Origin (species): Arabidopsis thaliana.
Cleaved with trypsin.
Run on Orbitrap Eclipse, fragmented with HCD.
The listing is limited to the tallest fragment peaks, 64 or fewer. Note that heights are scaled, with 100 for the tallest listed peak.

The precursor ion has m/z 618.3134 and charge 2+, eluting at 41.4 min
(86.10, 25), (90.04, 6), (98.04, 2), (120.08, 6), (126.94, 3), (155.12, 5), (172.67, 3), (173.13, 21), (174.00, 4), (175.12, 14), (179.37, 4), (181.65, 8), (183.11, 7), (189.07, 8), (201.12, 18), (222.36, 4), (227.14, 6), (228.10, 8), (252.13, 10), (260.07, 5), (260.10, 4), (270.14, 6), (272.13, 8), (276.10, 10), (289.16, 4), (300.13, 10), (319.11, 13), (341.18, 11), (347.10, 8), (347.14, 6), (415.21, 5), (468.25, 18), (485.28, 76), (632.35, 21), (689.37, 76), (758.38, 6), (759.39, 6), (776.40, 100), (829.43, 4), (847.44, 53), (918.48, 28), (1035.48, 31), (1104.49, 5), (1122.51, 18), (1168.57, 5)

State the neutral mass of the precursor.
1234.612 Da, from (m/z − 1.00728) × 2.

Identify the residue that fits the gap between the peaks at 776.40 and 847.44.
The gap amounts to 71.04; the matching residue is alanine (A) at residue mass 71.04.

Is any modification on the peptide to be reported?
No modifications to list.

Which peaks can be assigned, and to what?
- 175.12: y1 +R
- 776.40: y6
- 847.44: y7 +A
- 189.07: b2 +MG
- 276.10: b3 +S
- 829.43: y7-H2O
- 86.10: immonium L/I

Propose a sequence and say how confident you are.
MGSIALQSWSR
Confidence in the match: very likely, 95%
Close rivals: none in contention

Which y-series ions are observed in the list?
y1, y6 and y7.

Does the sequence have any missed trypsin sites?
No.

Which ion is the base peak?
The peak at m/z 776.40 is y6: the last 6 residues (LQSWSR), charge 1+.